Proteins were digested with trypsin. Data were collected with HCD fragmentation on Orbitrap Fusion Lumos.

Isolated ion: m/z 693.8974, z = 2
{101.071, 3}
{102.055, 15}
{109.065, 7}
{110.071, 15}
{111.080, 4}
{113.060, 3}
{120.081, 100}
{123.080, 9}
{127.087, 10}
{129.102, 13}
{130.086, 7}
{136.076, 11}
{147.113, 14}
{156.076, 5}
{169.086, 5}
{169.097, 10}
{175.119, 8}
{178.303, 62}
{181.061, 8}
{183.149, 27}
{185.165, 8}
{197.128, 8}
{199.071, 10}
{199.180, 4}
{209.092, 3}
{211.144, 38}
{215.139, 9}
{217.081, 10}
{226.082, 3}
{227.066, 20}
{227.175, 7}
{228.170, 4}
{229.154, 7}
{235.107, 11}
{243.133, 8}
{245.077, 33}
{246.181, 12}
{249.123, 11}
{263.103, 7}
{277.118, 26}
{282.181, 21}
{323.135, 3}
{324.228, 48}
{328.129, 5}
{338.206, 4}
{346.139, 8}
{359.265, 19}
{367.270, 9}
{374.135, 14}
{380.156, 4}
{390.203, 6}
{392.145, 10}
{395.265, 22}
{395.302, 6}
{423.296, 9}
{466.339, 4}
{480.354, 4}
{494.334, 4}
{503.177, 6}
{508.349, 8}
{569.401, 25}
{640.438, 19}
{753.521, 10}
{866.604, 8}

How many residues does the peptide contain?
12 residues in total.

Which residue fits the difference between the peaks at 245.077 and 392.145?
Peak-to-peak difference 147.068; matches phenylalanine (F), residue mass 147.068.

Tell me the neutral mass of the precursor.
Computed: 1385.780 Da. Method: (m/z − 1.00728) × 2.

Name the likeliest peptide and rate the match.
EDFELLAPILVK
Posterior probability: 0.99

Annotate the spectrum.
imm. F 120.081 | internal PIL 324.228 | b2 245.077 | y5 569.401 | internal LLAP 395.265 | internal LAP 282.181 | b2-H2O 227.066 | y3 359.265 | y6 640.438 | a1 102.055 | y1 147.113 | b3-H2O 374.135 | y1-H2O 129.102 | y2 246.181 | b3 392.145 | y7 753.521 | a2 217.081 | internal PILV 423.296 | y8 866.604 | y1-NH3 130.086 | y2-NH3 229.154 | b4-H2O 503.177 | internal FEL 390.203 | y2-H2O 228.170

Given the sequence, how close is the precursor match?
Theoretical m/z 693.8976; mass error -0.3 ppm.

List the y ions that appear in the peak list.
y1, y2, y3, y5, y6, y7 and y8.

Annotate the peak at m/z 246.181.
m/z 246.181 is due to y2, that is, the last 2 residues (VK), charge 1+.